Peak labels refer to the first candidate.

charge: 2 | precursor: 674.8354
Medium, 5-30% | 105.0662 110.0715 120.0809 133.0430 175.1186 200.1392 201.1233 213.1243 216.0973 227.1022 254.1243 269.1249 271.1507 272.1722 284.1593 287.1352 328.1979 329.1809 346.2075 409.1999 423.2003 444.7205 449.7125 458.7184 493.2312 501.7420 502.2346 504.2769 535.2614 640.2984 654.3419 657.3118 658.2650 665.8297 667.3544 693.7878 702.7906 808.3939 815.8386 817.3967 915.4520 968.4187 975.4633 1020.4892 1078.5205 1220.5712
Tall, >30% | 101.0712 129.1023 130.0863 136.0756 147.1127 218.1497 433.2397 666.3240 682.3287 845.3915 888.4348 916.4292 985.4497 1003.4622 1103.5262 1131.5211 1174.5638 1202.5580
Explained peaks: 147.1127: y(1) +K, 218.1497: y(2) +A, 346.2075: y(3) +Q, 433.2397: y(4) +S, 504.2769: y(5) +A, 915.4520: y(8) +TFY, 1078.5205: y(9) +Y, 271.1507: b(2) +NR, 535.2614: b(4) +YT, 682.3287: b(5) +F, 845.3915: b(6) +Y, 423.2003: b(6)(2+), 916.4292: b(7) +A, 458.7184: b(7)(2+), 1003.4622: b(8) +S, 502.2346: b(8)(2+), 1131.5211: b(9) +Q, 1202.5580: b(10) +A, 129.1023: y(1)-18, 130.0863: y(1)-17, 200.1392: y(2)-18, 201.1233: y(2)-17, 328.1979: y(3)-18, 329.1809: y(3)-17, 254.1243: b(2)-17, 449.7125: b(7)-18(2+), 985.4497: b(8)-18, 493.2312: b(8)-18(2+), 817.3967: a(6), 888.4348: a(7), 975.4633: a(8), 1103.5262: a(9), 1174.5638: a(10), 665.8297: prec-18(2+), 666.3240: prec-17(2+), 216.0973: int(SQ), 269.1249: int(ASQ-18), 287.1352: int(ASQ), 101.0712: imm. Q, 120.0809: imm. F, 136.0756: imm. Y
Peptide: NRYTFYASQAK [99%]
Mods: none
Molecular formula: C61H89N17O18
Matched intensity: 84%
Bonds covered: 9 of 10
Measured neutral mass: 1347.656 Da
Stretches of unproven order: N1-R2

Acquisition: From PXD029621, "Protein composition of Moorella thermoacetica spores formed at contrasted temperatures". The biological source of the sample is Moorella thermoacetica ATCC 39073. Sample conditions: strain: ATCC 39073; material: spores; treatment: sporulation at 55 °C; medium: meat liver agar; extract: total spore protein extract. Enzyme used for proteolysis: trypsin. MS/MS on Exactive Plus, fragmentation by HCD.